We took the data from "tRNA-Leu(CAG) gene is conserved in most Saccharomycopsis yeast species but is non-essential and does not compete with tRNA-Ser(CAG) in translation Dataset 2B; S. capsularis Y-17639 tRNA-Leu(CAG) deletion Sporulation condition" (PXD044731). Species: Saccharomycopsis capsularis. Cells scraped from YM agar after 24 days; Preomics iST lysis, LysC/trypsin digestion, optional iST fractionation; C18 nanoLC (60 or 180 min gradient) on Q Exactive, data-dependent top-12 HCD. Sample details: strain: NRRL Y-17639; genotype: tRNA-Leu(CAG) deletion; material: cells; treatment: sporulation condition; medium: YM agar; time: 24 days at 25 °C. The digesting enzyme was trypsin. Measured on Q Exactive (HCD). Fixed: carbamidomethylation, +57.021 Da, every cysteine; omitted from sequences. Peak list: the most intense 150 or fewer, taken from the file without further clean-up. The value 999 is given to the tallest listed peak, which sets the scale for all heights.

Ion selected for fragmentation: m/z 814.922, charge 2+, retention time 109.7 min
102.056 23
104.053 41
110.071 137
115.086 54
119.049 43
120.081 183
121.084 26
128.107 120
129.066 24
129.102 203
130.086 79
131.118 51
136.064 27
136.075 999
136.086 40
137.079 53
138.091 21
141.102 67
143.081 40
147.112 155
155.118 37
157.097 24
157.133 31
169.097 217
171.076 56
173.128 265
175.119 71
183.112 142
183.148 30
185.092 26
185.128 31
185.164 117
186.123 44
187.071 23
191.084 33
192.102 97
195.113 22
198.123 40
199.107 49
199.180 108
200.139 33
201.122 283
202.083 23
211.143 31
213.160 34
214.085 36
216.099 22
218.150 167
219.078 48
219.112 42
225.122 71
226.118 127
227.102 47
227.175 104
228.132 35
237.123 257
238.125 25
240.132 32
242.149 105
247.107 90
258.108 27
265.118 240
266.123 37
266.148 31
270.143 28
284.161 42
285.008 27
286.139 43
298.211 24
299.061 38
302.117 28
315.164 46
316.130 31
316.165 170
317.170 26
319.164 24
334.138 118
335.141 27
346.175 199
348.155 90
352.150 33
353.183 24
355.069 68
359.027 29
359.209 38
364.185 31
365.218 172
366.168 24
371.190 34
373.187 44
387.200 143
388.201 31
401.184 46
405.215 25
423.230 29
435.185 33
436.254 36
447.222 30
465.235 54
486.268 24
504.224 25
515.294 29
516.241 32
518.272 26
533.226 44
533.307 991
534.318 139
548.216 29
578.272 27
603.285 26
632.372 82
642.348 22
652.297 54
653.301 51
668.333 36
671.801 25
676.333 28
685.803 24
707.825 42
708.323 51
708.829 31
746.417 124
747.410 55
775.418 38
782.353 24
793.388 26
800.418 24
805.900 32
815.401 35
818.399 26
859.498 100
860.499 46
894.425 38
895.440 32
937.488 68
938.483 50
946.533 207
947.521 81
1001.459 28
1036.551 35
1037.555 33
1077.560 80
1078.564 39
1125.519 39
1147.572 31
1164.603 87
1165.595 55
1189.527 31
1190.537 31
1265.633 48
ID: VTYTSMSINVPAFAK (0.99)
Chemical formula: C74H117N17O22S
Share of listed intensity explained: 60%
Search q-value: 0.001
Neutral mass: 1627.829 Da
Specificity: one end was not made by the enzyme
Order not shown by the fragments: V1-T2
Peak identities: 136.075 is immonium Y, 533.307 is y5+, 201.122 is b2+, 173.128 is a2+, 237.123 is internal-TY-CO, 265.118 is internal-TY, 169.097 is internal-PA, 946.533 is y9+, 129.102 is y1-H2O+, 346.175 is b3-H2O+, 120.081 is immonium F, 365.218 is y3+, 316.165 is internal-PAF, 218.150 is y2+, 147.112 is y1+, 387.200 is internal-PAFA, 183.112 is b2-H2O+, 746.417 is y7+, 334.138 is internal-YTS-H2O, 859.498 is y8+, 247.107 is internal-TY-H2O, 1164.603 is y11+, 632.372 is y6+, 1077.560 is y10+, 130.086 is y1-NH3+, 141.102 is internal-PA-CO, 465.235 is b4+, 137.079 is immonium Y isotope, 219.078 is internal-SM, 860.499 is y8+ isotope, 315.164 is internal-SIN, 219.112 is internal-AF, 104.053 is immonium M, 1078.564 is y10+ isotope, 266.123 is internal-TY isotope, 436.254 is y4+, 228.132 is internal-IN, 191.084 is internal-SM-CO, 200.139 is y2-H2O+, 352.150 is internal-YTS, 1147.572 is y11-NH3+, 364.185 is b3+, 388.201 is internal-PAFA isotope, 447.222 is b4-H2O+, 335.141 is internal-YTS-H2O isotope, 317.170 is internal-PAF isotope, 121.084 is immonium F isotope, 238.125 is internal-TY-CO isotope